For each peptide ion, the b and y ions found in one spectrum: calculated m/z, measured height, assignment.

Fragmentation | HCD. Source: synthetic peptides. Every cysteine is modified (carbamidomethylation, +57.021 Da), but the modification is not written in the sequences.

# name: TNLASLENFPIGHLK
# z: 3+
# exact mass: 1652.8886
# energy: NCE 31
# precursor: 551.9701
147.113   0.327 = y1
216.098   0.605 = b2
260.197   0.130 = y2
329.182   0.147 = b3
332.711   0.259 = y6++
454.277   0.179 = y4
567.361   0.088 = y5
584.330   0.081 = y10++
600.335   0.113 = b6
627.846   0.155 = y11++
663.364   0.144 = y12++
664.414   1.000 = y6
719.906   0.113 = y13++
811.482   0.140 = y7
843.421   0.069 = b8
925.525   0.180 = y8
1054.568   0.134 = y9
1087.542   0.075 = b10

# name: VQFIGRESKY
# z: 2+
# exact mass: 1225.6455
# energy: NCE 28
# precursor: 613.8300
182.081   0.067 = y1
228.134   0.719 = b2
310.176   0.044 = y2
375.203   0.206 = b3
397.208   0.062 = y3
426.732   0.005 = y7++
488.287   0.021 = b4
500.267   0.159 = y8++
523.293   0.113 = b9++
526.251   0.010 = y4
564.296   0.227 = y9++
682.352   0.022 = y5
701.409   0.021 = b6
739.373   0.296 = y6
830.452   0.080 = b7
852.457   0.316 = y7
917.484   0.081 = b8
999.526   1.000 = y8
1045.579   0.055 = b9
1127.584   0.030 = y9

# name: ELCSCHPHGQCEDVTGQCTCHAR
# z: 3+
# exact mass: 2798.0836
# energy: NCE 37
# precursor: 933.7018
175.119   0.347 = y1
243.134   0.133 = b2
246.156   0.249 = y2
383.215   0.272 = y3
403.165   0.144 = b3
495.206   0.154 = y8++
543.246   0.220 = y4
644.293   0.344 = y5
787.286   0.332 = b6
804.324   0.685 = y6
932.383   0.213 = y7
989.404   0.961 = y8
998.391   0.150 = b17++
1021.398   0.124 = b8
1078.419   0.137 = b9
1090.452   1.000 = y9
1189.520   0.319 = y10
1304.547   0.199 = y11

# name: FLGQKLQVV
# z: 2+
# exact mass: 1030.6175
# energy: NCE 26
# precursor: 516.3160
118.086   0.174 = y1
217.155   0.250 = y2
261.160   0.382 = b2
771.472   1.000 = y7
815.477   0.352 = b7
914.546   0.104 = b8

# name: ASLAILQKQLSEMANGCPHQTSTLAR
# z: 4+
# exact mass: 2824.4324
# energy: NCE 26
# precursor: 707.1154
159.076   0.022 = b2
175.119   0.037 = y1
272.160   0.030 = b3
343.198   0.063 = b4
456.282   0.037 = b5
477.293   0.026 = b9++
505.773   0.016 = y9++
614.299   0.032 = y11++
671.320   0.100 = y12++
707.392   1.000 = b13++
710.346   0.021 = y19+++
753.032   0.019 = y20+++
772.359   0.073 = y14++
789.391   0.023 = b22+++
790.727   0.058 = y21+++
823.074   0.020 = b23+++
828.421   0.083 = y22+++
828.443   0.083 = b16++
836.880   0.058 = y15++
852.100   0.063 = y23+++
936.938   0.032 = y17++
1010.538   0.042 = y9
1066.662   0.022 = b10
1282.737   0.027 = b12

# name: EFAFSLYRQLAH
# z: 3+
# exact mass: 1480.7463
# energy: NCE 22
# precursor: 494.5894
156.077   0.056 = y1
227.114   0.008 = y2
277.118   0.023 = b2
312.682   0.017 = y5++
340.198   0.005 = y3
348.155   0.009 = b3
394.214   0.082 = y6++
450.756   0.125 = y7++
468.257   0.006 = y4
494.272   1.000 = y8++
567.806   0.549 = y9++
603.325   0.545 = y10++
676.859   0.020 = y11++
787.421   0.010 = y6

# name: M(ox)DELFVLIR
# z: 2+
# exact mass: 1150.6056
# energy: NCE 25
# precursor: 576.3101
175.119   0.199 = y1
263.070   0.593 = b2
288.203   0.214 = y2
324.216   0.010 = y5++
392.112   0.635 = b3
401.287   0.483 = y3
500.355   0.496 = y4
505.196   0.292 = b4
647.424   1.000 = y5
652.265   0.110 = b5
751.333   0.084 = b6
760.508   0.632 = y6
864.417   0.052 = b7
889.551   0.410 = y7
977.501   0.030 = b8
1004.578   0.178 = y8

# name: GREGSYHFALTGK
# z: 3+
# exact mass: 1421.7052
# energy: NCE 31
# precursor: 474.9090
147.113   0.504 = y1
204.134   0.275 = y2
305.182   0.357 = y3
387.219   0.332 = y7++
394.178   1.000 = b7++
418.266   0.176 = y4
467.712   0.647 = b8++
487.226   0.162 = b5
489.303   0.414 = y5
503.230   0.978 = b9++
559.773   0.130 = b10++
605.299   0.056 = y11++
610.296   0.058 = b11++
636.372   0.619 = y6
638.807   0.037 = b12++
650.289   0.988 = b6
773.430   0.077 = y7
787.348   0.293 = b7
934.417   0.033 = b8
1005.454   0.050 = b9

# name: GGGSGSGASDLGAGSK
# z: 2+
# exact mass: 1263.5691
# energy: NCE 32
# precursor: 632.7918
115.050   0.109 = b2
147.113   0.071 = y1
172.072   0.154 = b3
234.145   0.071 = y2
259.104   0.208 = b4
291.166   0.267 = y3
316.125   0.078 = b5
362.203   0.172 = y4
403.157   0.063 = b6
419.225   0.435 = y5
475.233   0.045 = y11++
503.744   0.021 = y12++
531.216   0.045 = b8
532.309   0.336 = y6
547.260   0.037 = y13++
647.336   0.208 = y7
733.275   0.026 = b10
734.368   0.757 = y8
805.405   0.358 = y9
846.359   0.022 = b11
862.427   1.000 = y10
949.458   0.530 = y11
1006.480   0.595 = y12
1093.512   0.071 = y13
1150.533   0.018 = y14

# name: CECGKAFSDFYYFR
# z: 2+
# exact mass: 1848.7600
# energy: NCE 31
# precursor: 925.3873
175.119   0.162 = y1
290.081   0.298 = b2
322.187   0.079 = y2
450.111   0.322 = b3
485.251   0.130 = y3
507.133   0.092 = b4
635.228   0.091 = b5
648.314   0.092 = y4
672.325   0.089 = y10++
700.835   0.042 = y11++
706.265   0.165 = b6
780.851   0.324 = y12++
795.382   0.437 = y5
845.372   0.074 = y13++
853.333   0.103 = b7
910.409   0.146 = y6
997.441   0.396 = y7
1055.392   0.077 = b9
1144.510   0.605 = y8
1202.460   0.025 = b10
1215.547   1.000 = y9
1343.642   0.108 = y10
1365.524   0.046 = b11
1400.663   0.270 = y11
1528.587   0.029 = b12
1560.694   0.142 = y12

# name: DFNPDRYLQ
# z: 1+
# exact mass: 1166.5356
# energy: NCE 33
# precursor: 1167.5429
147.076   0.058 = y1
260.160   0.025 = y2
263.103   0.058 = b2
377.146   0.081 = b3
423.224   0.018 = y3
474.198   0.020 = b4
579.325   0.919 = y4
589.225   0.014 = b5
694.352   0.015 = y5
745.326   0.224 = b6
791.405   0.187 = y6
905.448   0.046 = y7
908.390   0.075 = b7
1021.474   0.168 = b8
1052.516   1.000 = y8

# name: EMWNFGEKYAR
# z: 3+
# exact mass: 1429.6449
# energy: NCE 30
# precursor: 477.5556
175.119   0.105 = y1
205.113   0.009 = y3++
246.156   0.086 = y2
261.090   0.024 = b2
269.161   0.049 = y4++
333.682   0.014 = y5++
362.193   0.267 = y6++
409.219   0.312 = y3
435.727   0.677 = y7++
492.749   1.000 = y8++
537.314   0.205 = y4
585.788   0.914 = y9++
651.308   0.072 = y10++
666.357   0.077 = y5
723.378   0.480 = y6
870.447   0.336 = y7
984.490   0.137 = y8

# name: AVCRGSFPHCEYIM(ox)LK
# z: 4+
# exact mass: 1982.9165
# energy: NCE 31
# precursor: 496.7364
147.113   0.130 = y1
171.113   0.130 = b2
260.197   0.075 = y2
407.232   0.078 = y3
486.730   0.030 = y7++
520.316   0.049 = y4
551.934   0.022 = y13+++
555.260   0.042 = y8++
603.786   0.111 = y9++
605.278   1.000 = y14+++
631.298   0.041 = b6
638.300   0.397 = y15+++
651.279   0.036 = b11++
677.320   0.020 = y10++
683.380   0.058 = y5
732.811   0.032 = b12++
789.353   0.012 = b13++
812.422   0.075 = y6
972.453   0.138 = y7
1109.512   0.030 = y8

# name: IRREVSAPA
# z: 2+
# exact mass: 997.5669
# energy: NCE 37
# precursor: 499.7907
187.108   1.000 = y2
258.145   0.058 = y3
270.192   0.017 = b2
278.172   0.114 = b4++
327.706   0.033 = b5++
371.222   0.178 = b6++
406.741   0.135 = b7++
426.294   0.044 = b3
443.249   0.030 = y8++
455.267   0.071 = b8++
555.336   0.009 = b4
654.405   0.015 = b5
729.389   0.053 = y7
741.437   0.028 = b6
812.474   0.051 = b7